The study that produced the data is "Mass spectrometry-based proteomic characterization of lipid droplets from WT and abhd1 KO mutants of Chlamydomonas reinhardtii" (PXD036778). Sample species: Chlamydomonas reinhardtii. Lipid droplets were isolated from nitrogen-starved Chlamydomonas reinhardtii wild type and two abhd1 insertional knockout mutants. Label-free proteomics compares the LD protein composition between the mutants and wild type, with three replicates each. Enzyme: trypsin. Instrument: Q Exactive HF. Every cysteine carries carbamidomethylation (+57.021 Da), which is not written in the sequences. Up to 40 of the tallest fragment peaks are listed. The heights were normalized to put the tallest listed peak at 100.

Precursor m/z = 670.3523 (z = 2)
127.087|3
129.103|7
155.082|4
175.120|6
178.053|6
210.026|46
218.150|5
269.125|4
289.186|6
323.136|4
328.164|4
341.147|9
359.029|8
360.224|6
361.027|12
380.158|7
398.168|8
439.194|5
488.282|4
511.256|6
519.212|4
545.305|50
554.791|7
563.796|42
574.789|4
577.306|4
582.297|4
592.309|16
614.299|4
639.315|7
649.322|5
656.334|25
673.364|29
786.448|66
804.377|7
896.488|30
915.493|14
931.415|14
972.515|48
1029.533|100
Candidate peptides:
#1 GVGPGGELQGGAAAAK | 0.99
Elemental formula: C56H94N18O20; Monoisotopic mass: 1338.6892 Da; Precursor mass error: +0.6 ppm; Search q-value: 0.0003; Source protein: NOT2/NOT3/NOT5 C-terminal domain-containing protein (CHLRE_06g309050v5, A8IMK5); Location: 487-502; Neutral mass: 1338.690 Da; Stretches of unproven order: G1-V2, G11-A12, A15-K16
Explained peaks: 127.087: int GP-CO; 129.103: a2; 155.082: int GP; 218.150: y2; 269.125: int GPGG; 289.186: y3; 341.147: int PGGE; 360.224: y4; 488.282: y6; 545.305: y7; 554.791: y13-H2O 2+; 563.796: y13 2+; 592.309: y14 2+; 656.334: y8-NH3; 673.364: y8; 786.448: y9; 915.493: y10; 972.515: y11; 1029.533: y12